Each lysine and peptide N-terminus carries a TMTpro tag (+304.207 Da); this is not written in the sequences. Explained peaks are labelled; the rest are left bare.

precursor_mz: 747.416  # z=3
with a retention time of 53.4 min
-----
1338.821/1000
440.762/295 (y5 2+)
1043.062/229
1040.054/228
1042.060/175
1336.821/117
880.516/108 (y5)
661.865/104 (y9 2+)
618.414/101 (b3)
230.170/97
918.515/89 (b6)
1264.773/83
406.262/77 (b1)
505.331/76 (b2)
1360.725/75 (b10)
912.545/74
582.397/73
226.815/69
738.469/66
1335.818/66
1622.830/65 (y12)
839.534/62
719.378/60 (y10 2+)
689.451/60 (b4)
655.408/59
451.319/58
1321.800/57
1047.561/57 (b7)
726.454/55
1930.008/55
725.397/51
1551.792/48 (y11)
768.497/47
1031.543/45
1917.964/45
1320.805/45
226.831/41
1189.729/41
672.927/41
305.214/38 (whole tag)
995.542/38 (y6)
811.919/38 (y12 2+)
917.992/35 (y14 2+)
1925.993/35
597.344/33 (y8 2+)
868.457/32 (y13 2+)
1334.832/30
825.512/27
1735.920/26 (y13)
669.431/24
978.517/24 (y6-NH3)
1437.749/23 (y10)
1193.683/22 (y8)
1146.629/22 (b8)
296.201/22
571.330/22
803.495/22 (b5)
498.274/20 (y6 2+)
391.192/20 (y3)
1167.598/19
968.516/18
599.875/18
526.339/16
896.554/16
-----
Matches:
#1 TVLANDEVVDGKSER, probability 99%
Modifications: only the fixed ones; Elemental formula: C83[13C]14H164N22[15N]4O33; Explained intensity: 33%; Bonds covered: 11 of 14; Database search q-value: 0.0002; Protein match: Leucine--tRNA ligase (leuS, Q6MQU3); Observed mass: 2239.226 Da

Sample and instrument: The sample was sourced from Bdellovibrio bacteriovorus HD100. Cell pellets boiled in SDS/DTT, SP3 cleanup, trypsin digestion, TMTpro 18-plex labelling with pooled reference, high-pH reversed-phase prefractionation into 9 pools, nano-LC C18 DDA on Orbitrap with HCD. The sample: strain: HD100 and K-12 MG1655; material: cell pellet; genotype: wild type; medium: Ca/HEPES buffer. Digestion protease: trypsin. Data were collected on Orbitrap Fusion Lumos.